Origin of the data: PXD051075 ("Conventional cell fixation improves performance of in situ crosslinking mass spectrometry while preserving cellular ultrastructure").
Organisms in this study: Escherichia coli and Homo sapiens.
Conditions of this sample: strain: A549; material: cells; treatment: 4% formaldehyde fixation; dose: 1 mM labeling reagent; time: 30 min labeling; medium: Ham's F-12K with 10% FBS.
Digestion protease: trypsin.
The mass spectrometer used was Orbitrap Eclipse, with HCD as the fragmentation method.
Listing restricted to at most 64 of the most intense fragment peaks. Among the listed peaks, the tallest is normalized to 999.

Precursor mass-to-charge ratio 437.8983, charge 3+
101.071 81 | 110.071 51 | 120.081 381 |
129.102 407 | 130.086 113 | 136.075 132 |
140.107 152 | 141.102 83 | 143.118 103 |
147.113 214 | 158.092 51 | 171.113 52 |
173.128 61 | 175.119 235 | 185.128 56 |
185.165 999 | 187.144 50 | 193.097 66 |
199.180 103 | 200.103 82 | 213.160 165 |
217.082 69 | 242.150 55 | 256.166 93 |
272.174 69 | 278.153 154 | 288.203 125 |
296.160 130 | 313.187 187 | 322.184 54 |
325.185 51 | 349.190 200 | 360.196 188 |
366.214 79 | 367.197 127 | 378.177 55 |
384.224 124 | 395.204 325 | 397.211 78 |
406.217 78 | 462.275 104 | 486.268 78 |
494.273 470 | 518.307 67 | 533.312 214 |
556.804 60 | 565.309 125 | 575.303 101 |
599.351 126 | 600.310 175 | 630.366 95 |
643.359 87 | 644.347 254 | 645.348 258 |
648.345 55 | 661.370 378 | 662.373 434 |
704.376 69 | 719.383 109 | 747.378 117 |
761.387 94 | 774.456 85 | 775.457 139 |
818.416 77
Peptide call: LTRN[Deamidated]NFAVGYR
Estimated confidence: 85%
Not ruled out: LTRNN[Deamidated]FAVGYR (confidence 10%)
Formula: C58H90N18O17 | Calculated mass: 1310.6731 Da | Precursor mass error: -0.0 ppm | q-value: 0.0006 | Protein match: Non-selective voltage-gated ion channel VDAC2 (VDAC2, P45880) | Precursor neutral mass: 1310.673 Da
Marked peaks under the best match: 494.273: y4 | 120.081: imm(F) | 395.204: y3 | 175.119: y1 | 600.310: b5 | 136.075: imm(Y) | 565.309: y5 | 747.378: b6 | 719.383: a6 | 486.268: b4 | 818.416: b7 | 378.177: y3-17 | 158.092: y1-17 | 187.144: a2